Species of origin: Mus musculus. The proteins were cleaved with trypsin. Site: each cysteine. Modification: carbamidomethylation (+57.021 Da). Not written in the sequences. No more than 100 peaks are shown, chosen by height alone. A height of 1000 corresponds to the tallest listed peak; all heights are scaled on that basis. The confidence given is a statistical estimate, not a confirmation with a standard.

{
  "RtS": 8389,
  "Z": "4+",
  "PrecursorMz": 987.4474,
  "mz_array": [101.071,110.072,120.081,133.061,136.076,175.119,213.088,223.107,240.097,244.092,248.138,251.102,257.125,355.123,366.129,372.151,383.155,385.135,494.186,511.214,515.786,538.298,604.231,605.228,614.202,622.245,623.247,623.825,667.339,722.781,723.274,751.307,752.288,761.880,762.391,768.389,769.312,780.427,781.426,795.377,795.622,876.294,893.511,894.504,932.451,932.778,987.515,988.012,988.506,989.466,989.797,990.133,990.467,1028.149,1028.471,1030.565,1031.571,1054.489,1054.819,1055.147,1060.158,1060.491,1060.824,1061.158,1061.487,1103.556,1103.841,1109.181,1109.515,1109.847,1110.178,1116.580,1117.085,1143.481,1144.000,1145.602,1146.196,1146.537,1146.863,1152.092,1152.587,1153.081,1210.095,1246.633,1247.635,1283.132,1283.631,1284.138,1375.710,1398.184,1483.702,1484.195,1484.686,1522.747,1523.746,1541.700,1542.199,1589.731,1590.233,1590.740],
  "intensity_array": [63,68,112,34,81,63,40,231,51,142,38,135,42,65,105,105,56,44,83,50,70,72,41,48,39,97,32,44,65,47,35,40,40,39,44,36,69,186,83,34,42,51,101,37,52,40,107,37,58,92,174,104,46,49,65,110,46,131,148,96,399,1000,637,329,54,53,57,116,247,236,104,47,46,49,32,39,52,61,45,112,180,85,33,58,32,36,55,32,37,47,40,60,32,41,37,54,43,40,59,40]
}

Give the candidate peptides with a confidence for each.
SYDQQFPDGDNDFDAPREDIVFETDHILESLYR
Certainty: 99%

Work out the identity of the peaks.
{"101.071": "imm(Q)", "110.072": "imm(H)", "120.081": "imm(F)", "136.076": "imm(Y)", "175.119": "y1", "213.088": "internal-PD", "223.107": "a2", "244.092": "internal-DQ", "251.102": "b2", "257.125": "internal-QQ", "366.129": "b3", "372.151": "internal-DQQ", "385.135": "internal-PDGD", "494.186": "b4", "515.786": "y8^2+", "538.298": "y4", "604.231": "b5-H2O", "605.228": "b5-NH3", "614.202": "internal-PDGDND", "622.245": "b5", "623.247": "b5 13C", "623.825": "y10^2+", "667.339": "y5", "751.307": "b6-H2O", "752.288": "b6-NH3", "761.880": "y12^2+", "768.389": "y19^3+", "769.312": "b6", "780.427": "y6", "781.426": "y6 13C", "893.511": "y7", "989.466": "y25^3+", "989.797": "y25^3+ 13C", "990.133": "y25^3+ 13C2", "990.467": "y25^3+ 13C3", "1030.565": "y8", "1031.571": "y8 13C", "1060.158": "y27^3+", "1060.491": "y27^3+ 13C", "1060.824": "y27^3+ 13C2", "1061.158": "y27^3+ 13C3", "1109.181": "y28^3+", "1109.515": "y28^3+ 13C", "1109.847": "y28^3+ 13C2", "1110.178": "y28^3+ 13C3", "1116.580": "y18^2+", "1117.085": "y18^2+ 13C", "1145.602": "y9", "1152.092": "y19^2+", "1152.587": "y19^2+ 13C", "1153.081": "y19^2+ 13C2", "1246.633": "y10", "1247.635": "y10 13C", "1283.132": "y21^2+", "1283.631": "y21^2+ 13C", "1284.138": "y21^2+ 13C2", "1483.702": "y25^2+", "1484.195": "y25^2+ 13C", "1484.686": "y25^2+ 13C2", "1522.747": "y12", "1523.746": "y12 13C", "1589.731": "y27^2+", "1590.233": "y27^2+ 13C", "1590.740": "y27^2+ 13C2"}

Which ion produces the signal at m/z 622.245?
m/z 622.245 is assigned as b5, that is, the first 5 residues (SYDQQ), charge 1+.